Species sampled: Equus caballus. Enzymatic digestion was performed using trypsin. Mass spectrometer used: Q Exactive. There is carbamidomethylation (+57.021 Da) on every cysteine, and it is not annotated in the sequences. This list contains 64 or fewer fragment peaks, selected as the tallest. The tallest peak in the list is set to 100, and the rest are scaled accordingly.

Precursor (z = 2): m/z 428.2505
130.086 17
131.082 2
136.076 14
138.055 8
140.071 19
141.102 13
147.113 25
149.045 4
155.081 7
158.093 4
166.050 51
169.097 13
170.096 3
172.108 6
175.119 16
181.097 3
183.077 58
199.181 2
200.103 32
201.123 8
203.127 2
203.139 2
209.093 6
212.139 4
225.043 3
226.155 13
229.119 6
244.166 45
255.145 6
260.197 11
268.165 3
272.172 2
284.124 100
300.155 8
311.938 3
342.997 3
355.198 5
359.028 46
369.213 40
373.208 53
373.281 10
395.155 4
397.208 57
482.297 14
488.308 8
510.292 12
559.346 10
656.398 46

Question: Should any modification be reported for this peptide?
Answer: No modifications to list.

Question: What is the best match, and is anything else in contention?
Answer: AQPADLLK (confidence 99%)

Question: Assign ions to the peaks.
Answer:
- 147.113: y1
- 260.197: y2
- 373.281: y3
- 488.308: y4
- 559.346: y5
- 656.398: y6
- 200.103: b2
- 130.086: y1-NH3
- 183.077: b2-NH3
- 172.108: a2
- 284.124: int PAD
- 300.155: int ADL
- 397.208: int PADL
- 510.292: int PADLL

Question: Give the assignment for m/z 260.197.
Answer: The annotation at m/z 260.197 is y2, which stands for the last 2 residues (LK), charge 1+.